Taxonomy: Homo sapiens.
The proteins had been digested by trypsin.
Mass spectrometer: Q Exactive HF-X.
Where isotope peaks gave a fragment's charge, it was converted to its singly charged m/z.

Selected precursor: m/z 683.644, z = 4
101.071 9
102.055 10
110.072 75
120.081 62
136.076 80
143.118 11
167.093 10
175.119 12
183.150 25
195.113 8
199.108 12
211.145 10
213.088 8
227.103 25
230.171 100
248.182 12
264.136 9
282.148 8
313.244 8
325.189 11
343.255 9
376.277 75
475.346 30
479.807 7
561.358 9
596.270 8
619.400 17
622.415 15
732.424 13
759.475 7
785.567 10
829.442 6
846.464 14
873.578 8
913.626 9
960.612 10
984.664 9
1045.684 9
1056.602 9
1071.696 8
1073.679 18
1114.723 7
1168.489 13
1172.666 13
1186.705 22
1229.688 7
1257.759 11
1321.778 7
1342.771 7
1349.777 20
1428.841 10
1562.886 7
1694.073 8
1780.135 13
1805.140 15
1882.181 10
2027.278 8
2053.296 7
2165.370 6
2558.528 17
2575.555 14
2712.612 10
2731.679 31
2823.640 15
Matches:
1) LK[TMT6plex]AFLASPEYVNLPINGNGK[TMT6plex]Q	high, 90%
Modifications: a TMT 6/10/11-plex tag on K2 and a TMT 6/10/11-plex tag on K20
Calculated mass: 2730.5474 Da
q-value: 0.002
Protein match: Glutathione S-transferase P (GSTP1, P09211)
Protein positions: 190-210
Observed mass: 2730.547 Da
Residues whose order the peaks leave open: L1-A6, P8-E9, V11-N12, P14-I15, G17-N18, G19-Q21
Peak assignments: 101.071 immonium Q; 102.055 immonium E; 120.081 immonium F; 136.076 immonium Y; 230.171 intact tag; 325.189 int. NLP; 561.358 y3; 732.424 y5; 829.442 y6-NH3; 846.464 y6; 873.578 b6; 960.612 b7; 1056.602 y8; 1186.705 b9; 1321.778 a10; 1349.777 b10; 1562.886 b12